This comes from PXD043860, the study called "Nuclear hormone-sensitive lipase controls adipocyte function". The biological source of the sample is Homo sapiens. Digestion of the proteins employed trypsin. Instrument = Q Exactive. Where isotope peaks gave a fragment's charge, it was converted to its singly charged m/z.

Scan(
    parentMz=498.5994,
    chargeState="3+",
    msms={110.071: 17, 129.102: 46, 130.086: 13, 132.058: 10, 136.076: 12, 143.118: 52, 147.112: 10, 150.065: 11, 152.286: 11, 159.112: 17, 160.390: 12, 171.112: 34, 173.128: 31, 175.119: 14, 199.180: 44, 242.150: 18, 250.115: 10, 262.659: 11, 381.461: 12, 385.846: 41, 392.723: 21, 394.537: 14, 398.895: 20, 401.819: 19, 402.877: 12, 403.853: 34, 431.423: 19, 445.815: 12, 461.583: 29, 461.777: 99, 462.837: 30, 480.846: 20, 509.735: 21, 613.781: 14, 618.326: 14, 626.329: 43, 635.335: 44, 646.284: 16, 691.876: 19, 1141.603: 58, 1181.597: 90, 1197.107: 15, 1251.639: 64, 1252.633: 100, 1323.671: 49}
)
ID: GLAAPGSRDHQKEK, probability 90%
PTMs: none | Bond coverage: 4 of 13 | Protein: Transmembrane protein 41B (TMEM41B, Q5BJD5) | Location: 29-42 | Organism: Homo sapiens | Stretches of unproven order: G1-L2, P5-E13
Fragment ions: Imm-H at 110.071, y1-H2O at 129.102, y1-NH3 at 130.086, a2 at 143.118, y1 at 147.112, b2 at 171.112, b3 at 242.150, y10 at 1181.597, y11 at 1252.633, y12 at 1323.671